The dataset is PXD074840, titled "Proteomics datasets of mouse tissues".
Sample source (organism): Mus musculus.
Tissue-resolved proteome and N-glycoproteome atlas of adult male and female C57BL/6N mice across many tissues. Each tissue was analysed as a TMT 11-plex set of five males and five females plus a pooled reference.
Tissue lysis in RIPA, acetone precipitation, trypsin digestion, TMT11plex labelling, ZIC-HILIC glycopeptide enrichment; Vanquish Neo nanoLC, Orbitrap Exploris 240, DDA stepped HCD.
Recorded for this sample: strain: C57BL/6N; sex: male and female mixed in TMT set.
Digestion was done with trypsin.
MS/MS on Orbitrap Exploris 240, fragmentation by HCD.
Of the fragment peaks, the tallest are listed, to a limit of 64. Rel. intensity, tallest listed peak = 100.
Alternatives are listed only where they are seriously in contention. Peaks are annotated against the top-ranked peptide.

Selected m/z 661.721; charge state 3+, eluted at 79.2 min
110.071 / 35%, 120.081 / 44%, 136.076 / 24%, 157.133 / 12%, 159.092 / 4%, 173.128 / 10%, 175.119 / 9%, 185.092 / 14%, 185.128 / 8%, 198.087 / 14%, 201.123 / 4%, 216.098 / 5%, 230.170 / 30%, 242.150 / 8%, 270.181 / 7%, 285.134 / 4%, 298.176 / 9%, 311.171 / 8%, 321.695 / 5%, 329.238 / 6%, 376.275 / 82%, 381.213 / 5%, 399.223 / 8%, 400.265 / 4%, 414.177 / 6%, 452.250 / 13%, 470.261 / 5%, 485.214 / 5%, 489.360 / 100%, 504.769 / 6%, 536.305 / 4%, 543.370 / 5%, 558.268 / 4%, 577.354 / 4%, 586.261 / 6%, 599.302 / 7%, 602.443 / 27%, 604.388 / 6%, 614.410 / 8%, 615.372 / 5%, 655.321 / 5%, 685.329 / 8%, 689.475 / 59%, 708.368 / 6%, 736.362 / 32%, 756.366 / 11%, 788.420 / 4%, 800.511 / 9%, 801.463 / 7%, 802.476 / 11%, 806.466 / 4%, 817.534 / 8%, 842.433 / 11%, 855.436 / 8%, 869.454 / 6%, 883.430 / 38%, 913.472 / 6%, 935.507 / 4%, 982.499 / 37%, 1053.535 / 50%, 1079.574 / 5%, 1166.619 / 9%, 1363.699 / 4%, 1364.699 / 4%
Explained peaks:
m/z 376.275: y1 +K[TMT6plex]
m/z 489.360: y2 +L
m/z 602.443: y3 +L
m/z 689.475: y4 +S
m/z 817.534: y5 +Q
m/z 185.092: b2 +[Acetyl]-AA
m/z 298.176: b3 +L
m/z 399.223: b4 +T
m/z 470.261: b5 +A
m/z 599.302: b6 +E
m/z 736.362: b7 +H
m/z 883.430: b8 +F
m/z 982.499: b9 +V
m/z 1053.535: b10 +A
m/z 1166.619: b11 +L
m/z 800.511: y5-NH3
m/z 400.265: y5-H2O(2+)
m/z 381.213: b4-H2O
m/z 452.250: b5-H2O
m/z 1363.699: b13-H2O
m/z 270.181: a3
m/z 708.368: a7
m/z 855.436: a8
m/z 157.133: int. AL-CO
m/z 173.128: int. SL-CO
m/z 185.128: int. AL
m/z 198.087: int. QS-H2O
m/z 201.123: int. SL
m/z 216.098: int. QS
m/z 242.150: int. LQ
m/z 285.134: int. HF
m/z 414.177: int. EHF
m/z 485.214: int. AEHF
m/z 110.071: imm. H
m/z 120.081: imm. F
m/z 230.170: intact tag
m/z 1364.699: b13-H2O+i
Proposed sequence: [Acetyl]-AALTAEHFVALQSLLK[TMT6plex]
Match confidence: 0.99
Elemental formula: C89[13C]4H152N21[15N]O25
Share of listed intensity explained: 79%
Bonds covered: 14 of 15
Taxon: Mus musculus